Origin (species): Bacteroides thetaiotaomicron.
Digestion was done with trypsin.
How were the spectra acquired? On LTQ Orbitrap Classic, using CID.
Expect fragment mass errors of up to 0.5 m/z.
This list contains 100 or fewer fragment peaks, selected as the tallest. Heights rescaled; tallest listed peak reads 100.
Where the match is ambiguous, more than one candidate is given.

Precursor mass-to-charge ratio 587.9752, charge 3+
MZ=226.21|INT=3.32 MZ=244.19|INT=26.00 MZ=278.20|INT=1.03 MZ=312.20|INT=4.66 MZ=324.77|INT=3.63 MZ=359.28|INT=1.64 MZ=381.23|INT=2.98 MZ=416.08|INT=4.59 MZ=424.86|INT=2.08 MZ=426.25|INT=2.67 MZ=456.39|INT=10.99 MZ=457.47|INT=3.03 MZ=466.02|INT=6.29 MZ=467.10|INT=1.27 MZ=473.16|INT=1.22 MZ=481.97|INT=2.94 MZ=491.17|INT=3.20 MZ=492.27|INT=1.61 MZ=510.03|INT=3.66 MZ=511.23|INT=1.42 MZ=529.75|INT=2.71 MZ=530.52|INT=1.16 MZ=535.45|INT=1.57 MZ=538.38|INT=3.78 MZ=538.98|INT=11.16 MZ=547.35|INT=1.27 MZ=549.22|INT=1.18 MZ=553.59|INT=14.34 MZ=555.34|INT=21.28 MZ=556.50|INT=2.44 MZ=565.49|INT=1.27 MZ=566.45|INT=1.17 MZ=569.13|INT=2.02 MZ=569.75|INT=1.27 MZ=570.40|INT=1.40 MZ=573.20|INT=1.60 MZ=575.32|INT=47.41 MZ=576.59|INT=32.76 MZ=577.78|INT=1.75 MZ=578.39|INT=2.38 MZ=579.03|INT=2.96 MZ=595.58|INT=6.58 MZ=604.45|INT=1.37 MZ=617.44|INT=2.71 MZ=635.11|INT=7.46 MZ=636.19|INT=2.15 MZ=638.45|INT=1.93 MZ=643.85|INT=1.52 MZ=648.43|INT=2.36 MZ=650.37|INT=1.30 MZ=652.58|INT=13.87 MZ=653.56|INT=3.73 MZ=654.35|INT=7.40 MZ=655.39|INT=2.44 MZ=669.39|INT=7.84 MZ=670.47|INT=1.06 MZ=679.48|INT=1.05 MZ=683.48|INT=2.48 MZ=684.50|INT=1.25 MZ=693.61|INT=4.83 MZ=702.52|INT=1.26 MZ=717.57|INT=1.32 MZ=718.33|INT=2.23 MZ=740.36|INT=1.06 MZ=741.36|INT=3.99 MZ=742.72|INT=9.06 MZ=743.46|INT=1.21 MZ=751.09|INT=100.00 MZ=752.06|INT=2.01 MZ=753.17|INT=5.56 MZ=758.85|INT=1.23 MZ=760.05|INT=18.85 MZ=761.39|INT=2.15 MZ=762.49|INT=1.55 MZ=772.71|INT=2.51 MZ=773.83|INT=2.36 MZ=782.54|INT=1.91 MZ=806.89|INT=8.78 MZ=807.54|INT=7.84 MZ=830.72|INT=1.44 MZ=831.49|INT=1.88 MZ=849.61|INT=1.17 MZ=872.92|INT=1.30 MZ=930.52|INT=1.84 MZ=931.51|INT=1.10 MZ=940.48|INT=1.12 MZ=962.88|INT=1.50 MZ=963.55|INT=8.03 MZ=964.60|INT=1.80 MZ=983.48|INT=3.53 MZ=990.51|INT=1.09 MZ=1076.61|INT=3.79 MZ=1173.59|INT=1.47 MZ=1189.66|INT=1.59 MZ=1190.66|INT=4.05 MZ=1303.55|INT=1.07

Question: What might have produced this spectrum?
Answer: QEASIHISNLNPVDPK
Probability: 99%

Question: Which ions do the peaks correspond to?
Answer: {"y2": 244.19, "y5": 555.34, "y6": 669.39, "y9": 983.48, "y11(2+)": 617.44, "y14(2+)": 753.17, "b4": 416.08, "b14(2+)": 760.05, "y2-18": 226.21, "b3-17": 312.20, "b7-18": 761.39, "b9-17": 963.55, "b10-17": 1076.61, "b14-18(2+)": 751.09, "b12(2+) or y6-17": 652.58, "y5 M+1": 556.50, "y6 M+1": 670.47, "b9-17 M+1": 964.60}